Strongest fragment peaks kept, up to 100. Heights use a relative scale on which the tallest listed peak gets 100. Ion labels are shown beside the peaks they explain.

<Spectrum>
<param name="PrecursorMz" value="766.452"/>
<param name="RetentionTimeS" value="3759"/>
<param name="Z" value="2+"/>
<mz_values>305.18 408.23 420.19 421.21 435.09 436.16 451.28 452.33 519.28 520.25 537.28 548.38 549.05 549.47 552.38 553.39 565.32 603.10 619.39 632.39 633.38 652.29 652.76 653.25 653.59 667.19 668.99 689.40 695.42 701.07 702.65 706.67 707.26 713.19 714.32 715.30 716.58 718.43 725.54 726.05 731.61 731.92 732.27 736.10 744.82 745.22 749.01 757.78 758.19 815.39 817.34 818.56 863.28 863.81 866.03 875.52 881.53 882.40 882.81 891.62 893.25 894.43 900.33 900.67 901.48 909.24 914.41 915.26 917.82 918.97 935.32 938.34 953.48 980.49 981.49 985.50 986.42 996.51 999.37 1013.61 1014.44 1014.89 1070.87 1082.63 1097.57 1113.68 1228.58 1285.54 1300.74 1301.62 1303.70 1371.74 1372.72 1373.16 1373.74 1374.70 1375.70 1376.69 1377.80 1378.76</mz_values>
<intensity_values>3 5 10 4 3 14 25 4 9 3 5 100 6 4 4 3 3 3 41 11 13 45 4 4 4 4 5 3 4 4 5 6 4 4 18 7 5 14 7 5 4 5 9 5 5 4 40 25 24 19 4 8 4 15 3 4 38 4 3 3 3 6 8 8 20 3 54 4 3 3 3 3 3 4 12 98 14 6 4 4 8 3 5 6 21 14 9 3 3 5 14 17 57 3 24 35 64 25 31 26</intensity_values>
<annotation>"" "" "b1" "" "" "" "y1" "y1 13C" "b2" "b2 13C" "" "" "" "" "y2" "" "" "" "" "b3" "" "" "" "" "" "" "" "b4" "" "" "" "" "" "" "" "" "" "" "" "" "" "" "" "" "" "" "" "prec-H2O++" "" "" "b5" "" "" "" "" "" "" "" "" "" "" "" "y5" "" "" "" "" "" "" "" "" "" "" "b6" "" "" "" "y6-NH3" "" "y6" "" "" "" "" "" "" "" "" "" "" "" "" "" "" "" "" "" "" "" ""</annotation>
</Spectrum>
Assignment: [+304.2071]-DVIGQYTK[+304.2071] (highly likely)
Modifications: a TMTpro tag on the N-terminus and a TMTpro tag on K8
Molecular formula: C57[13C]14H116N12[15N]4O20
Intensity explained: 9%
Backbone bonds with an ion: 7 of 7
Stretches of unproven order: none

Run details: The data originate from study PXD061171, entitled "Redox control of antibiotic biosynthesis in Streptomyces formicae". Sample origin: Streptomyces formicae. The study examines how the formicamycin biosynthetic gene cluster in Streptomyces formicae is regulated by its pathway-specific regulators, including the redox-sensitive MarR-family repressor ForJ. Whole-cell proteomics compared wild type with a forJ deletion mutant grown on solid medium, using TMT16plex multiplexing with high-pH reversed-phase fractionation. Sample details: material: whole-cell biomass; medium: SFM agar; time: 5 days growth. Proteins were subjected to digestion with trypsin. Fragmentation: CID; instrument: Orbitrap Eclipse. Fragment m/z values are accurate only to about 0.5.